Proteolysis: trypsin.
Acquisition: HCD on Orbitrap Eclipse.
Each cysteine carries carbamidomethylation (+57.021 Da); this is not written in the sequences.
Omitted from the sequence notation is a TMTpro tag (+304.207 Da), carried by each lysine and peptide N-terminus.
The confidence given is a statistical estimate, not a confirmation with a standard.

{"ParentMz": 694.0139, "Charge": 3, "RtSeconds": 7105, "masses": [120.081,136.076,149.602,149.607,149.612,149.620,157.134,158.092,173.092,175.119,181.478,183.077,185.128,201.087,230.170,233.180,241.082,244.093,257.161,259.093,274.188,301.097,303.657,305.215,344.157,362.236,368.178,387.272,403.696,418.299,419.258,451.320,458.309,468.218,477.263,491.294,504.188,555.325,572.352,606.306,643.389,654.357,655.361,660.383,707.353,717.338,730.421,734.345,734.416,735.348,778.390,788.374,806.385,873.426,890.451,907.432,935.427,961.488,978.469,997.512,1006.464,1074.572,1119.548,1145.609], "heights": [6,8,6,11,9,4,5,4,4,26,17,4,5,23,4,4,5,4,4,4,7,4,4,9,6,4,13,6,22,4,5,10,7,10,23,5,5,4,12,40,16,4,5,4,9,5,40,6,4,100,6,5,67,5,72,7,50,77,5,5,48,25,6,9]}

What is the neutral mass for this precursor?
The value is 2079.020 Da, the product of (m/z − 1.00728) and 3.

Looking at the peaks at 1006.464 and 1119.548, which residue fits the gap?
Measured gap 113.084 versus residue mass 113.084: a match to leucine or isoleucine (L/I).

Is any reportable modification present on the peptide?
Modifications to report: none.

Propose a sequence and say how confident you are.
GDEEAEALACSANALVR (99%)

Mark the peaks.
735.348 (b4), 961.488 (y9), 890.451 (y8), 806.385 (b5), 935.427 (b6), 1006.464 (b7), 730.421 (y7), 606.306 (b3), 175.119 (y1), 1074.572 (y10), 477.263 (b2), 201.087 (EA internal), 643.389 (y6), 572.352 (y5), 305.215 (tag ion), 1145.609 (y11), 707.353 (a4), 274.188 (y2), 907.432 (a6), 458.309 (y4), 1119.548 (b8), 778.390 (a5), 387.272 (y3), 344.157 (SANA internal), 788.374 (b5-18), 717.338 (b4-18), 873.426 (y8-17), 241.082 (EE-18 internal), 978.469 (a7), 157.134 (AL-28 internal), 185.128 (AL internal), 257.161 (y2-17), 158.092 (y1-17), 183.077 (EA-18 internal), 259.093 (EE internal), 362.236 (b1), 555.325 (y5-17), 173.092 (EA-28 internal)